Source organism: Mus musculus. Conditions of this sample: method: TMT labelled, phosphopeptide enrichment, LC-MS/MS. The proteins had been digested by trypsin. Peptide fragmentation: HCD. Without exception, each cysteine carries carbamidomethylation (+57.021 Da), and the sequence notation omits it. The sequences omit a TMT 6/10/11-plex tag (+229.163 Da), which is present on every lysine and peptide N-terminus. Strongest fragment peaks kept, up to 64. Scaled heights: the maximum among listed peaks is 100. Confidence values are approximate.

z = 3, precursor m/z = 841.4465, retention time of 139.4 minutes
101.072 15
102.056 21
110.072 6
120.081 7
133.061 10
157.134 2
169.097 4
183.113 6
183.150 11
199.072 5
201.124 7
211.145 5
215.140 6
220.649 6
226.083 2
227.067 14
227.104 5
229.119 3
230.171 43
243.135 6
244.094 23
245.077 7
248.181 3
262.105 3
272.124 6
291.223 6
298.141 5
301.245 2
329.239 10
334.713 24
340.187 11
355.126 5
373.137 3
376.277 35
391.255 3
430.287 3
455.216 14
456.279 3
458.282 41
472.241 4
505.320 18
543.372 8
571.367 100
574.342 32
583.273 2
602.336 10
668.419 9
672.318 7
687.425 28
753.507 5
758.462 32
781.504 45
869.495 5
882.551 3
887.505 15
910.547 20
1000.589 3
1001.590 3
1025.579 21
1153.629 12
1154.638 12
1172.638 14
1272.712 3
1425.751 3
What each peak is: 101.072 [imm(Q)], 102.056 [imm(E)], 183.150 [internal-LP-CO], 201.124 [internal-DL-CO], 211.145 [internal-LP], 215.140 [internal-EL-CO], 227.067 [internal-ED-H2O], 229.119 [internal-DL], 230.171 [tag ion], 243.135 [internal-EL], 244.094 [internal-DQ], 245.077 [internal-ED], 272.124 [internal-VGD], 301.245 [a1], 329.239 [b1], 340.187 [internal-ELP], 355.126 [internal-EDQ-H2O], 373.137 [internal-EDQ], 376.277 [y1], 430.287 [a2], 455.216 [internal-PLED], 458.282 [b2], 505.320 [y2], 543.372 [a3], 571.367 [b3], 574.342 [y3-H3PO4], 583.273 [internal-PLEDQ], 668.419 [b4], 672.318 [y3], 687.425 [y4-H3PO4], 753.507 [a5], 758.462 [y5-H3PO4], 781.504 [b5], 882.551 [a6], 887.505 [y6-H3PO4], 910.547 [b6], 1000.589 [y7-H3PO4], 1001.590 [y7-H3PO4 13C], 1025.579 [b7], 1153.629 [b8], 1154.638 [b8 13C], 1172.638 [y9-H3PO4]
Possible identities: {"VELPLEDQVGDLEALS[Phospho]EK": "99%"}
Modifications: phosphorylation on S16 | Chemical formula: C102[13C]8H183N22[15N]2O40P | Calculated mass: 2521.2970 Da | Share of listed intensity explained: 85% | Backbone bonds with an ion: 11 of 17 | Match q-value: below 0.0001 | Protein match: A-kinase anchor protein 12 (Akap12, Q9WTQ5) | Neutral mass: 2521.318 Da